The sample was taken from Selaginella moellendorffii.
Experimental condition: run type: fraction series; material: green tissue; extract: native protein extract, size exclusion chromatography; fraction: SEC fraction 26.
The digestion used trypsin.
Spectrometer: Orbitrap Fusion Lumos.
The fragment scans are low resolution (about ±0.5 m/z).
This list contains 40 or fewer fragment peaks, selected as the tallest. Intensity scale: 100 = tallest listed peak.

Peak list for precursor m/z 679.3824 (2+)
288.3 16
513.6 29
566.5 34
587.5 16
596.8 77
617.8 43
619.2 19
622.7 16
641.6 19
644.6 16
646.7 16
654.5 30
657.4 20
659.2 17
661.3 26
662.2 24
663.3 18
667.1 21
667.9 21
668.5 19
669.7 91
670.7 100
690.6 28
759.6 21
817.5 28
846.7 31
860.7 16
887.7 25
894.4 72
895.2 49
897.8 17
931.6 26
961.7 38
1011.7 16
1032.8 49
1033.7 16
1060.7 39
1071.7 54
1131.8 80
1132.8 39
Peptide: IIVADGVEDVTVK
How sure: secure, 99%
Modified residues: none
Calculated monoisotopic mass: 1356.7500 Da
Precursor error: +0.1 ppm
Matched intensity: 34%
Protein's organism: Selaginella moellendorffii
Precursor neutral mass: 1356.750 Da
Order not fixed by the main ion series: G6-V7, E8-V10, T11-K13
Interpreted peaks:
y6 690.6
y8 846.7
y9 961.7
y10 1032.8
y11 1131.8
y11++ 566.5
b7 668.5
b10 1011.7
prec-H2O++ 670.7
y10 isotope 1033.7
y11 isotope 1132.8